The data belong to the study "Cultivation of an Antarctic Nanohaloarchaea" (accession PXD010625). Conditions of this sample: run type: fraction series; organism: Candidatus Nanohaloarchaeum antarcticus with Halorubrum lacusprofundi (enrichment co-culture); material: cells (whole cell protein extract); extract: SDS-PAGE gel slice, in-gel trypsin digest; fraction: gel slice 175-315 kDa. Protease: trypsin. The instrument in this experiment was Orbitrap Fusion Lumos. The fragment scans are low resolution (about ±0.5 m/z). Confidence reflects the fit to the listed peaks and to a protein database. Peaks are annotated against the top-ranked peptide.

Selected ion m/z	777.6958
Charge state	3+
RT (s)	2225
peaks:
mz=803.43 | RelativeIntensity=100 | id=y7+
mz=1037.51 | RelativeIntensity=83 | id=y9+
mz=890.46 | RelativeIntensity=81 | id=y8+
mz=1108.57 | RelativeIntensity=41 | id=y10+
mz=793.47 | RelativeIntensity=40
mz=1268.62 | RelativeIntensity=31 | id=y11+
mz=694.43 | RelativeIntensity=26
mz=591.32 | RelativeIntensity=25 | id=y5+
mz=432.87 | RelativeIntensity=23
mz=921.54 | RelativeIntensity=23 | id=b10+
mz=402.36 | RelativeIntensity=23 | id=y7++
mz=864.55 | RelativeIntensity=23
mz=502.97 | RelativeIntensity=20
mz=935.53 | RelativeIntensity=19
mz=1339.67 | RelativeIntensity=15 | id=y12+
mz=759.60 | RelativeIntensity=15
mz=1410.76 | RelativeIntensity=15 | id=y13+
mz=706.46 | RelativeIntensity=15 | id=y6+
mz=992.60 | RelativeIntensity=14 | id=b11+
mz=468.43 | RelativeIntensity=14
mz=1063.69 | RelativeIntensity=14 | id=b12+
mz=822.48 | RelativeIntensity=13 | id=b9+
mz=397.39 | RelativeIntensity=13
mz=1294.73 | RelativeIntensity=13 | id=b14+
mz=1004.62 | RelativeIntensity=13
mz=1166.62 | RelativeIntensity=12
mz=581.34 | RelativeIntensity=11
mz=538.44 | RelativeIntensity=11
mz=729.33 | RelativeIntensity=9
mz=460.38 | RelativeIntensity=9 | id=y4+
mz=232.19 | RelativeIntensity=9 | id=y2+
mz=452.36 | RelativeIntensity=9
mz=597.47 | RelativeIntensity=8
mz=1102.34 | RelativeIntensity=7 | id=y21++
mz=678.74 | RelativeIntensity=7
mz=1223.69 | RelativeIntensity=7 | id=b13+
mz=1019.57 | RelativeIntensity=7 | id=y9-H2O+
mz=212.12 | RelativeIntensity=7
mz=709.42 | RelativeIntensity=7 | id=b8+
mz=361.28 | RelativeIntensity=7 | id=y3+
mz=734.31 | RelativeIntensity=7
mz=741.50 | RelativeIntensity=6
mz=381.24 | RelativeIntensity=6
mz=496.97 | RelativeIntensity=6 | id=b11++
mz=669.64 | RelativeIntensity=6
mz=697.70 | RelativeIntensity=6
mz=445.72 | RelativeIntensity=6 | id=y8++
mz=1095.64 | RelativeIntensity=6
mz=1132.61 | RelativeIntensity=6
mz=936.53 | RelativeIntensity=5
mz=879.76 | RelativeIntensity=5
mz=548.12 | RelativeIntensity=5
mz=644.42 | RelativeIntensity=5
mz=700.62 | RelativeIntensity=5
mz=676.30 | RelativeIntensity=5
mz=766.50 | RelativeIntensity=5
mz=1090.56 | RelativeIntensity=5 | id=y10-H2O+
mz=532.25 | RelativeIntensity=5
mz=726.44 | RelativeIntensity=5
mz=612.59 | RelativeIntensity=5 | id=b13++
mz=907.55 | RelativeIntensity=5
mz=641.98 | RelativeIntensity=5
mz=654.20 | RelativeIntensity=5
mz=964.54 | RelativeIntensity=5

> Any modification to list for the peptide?
Yes, the peptide bears carbamidomethylation on C13.

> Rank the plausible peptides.
GAPPADAELVAAC(cam)AFSPDMVEGR
Conf.: firm, 99%

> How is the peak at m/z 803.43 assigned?
m/z 803.43, ion y7+, the last 7 residues (PDMVEGR), charge 1+.

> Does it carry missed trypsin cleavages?
No.

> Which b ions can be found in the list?
b8, b9, b10, b11, b12, b13 and b14.

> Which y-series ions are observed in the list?
y2, y3, y4, y5, y6, y7, y8, y9, y10, y11, y12, y13 and y21.